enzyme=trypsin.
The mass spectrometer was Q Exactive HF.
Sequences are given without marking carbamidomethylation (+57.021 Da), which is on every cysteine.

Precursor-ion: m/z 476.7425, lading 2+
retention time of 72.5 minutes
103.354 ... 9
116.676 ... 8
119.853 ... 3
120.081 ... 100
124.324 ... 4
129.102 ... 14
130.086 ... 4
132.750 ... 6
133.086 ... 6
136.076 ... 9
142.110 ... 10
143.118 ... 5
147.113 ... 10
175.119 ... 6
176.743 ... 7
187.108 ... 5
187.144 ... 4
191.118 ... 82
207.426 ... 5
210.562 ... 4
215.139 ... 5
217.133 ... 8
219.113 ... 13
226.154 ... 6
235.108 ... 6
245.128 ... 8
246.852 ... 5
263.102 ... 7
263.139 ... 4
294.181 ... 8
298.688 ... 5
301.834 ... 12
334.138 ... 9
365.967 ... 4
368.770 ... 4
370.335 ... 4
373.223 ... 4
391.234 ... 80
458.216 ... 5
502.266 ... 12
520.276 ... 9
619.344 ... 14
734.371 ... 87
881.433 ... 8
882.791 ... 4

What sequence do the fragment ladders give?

The neutral mass calculated from the precursor m/z 476.7425 and charge 2+ is 951.470 Da.

y ladder, starting at 19.018 for water plus a proton, read from the C-terminus:
y1 147.113: +128.095 = K
y2 294.181: +147.068 = F
y3 391.234: +97.053 = P
y4 520.276: +129.042 = E
y5 619.344: +99.068 = V
y6 734.371: +115.027 = D
y7 881.433: +147.062 = F
Difference between MH+ and the last y ion: 71.04 = A

b series from the N-terminal end, starting value H+ (1.007):
b2 219.113: +218.106 = tentatively A + F, order unknown
b3 334.138: +115.025 = D

Spectrum assigned to AFDVEPFK (calc. 951.470 Da).

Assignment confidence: firm, 99%
Peaks accounted for: imm(F) = 120.081, y1-H2O = 129.102, y1-NH3 = 130.086, y1 = 147.113, a2 = 191.118, internal PF-CO = 217.133, b2 = 219.113, internal FD-CO = 235.108, internal PF = 245.128, internal FD = 263.102, y2 = 294.181, b3 = 334.138, y3-H2O = 373.223, y3 = 391.234, y4-H2O = 502.266, y4 = 520.276, y5 = 619.344, y6 = 734.371, y7 = 881.433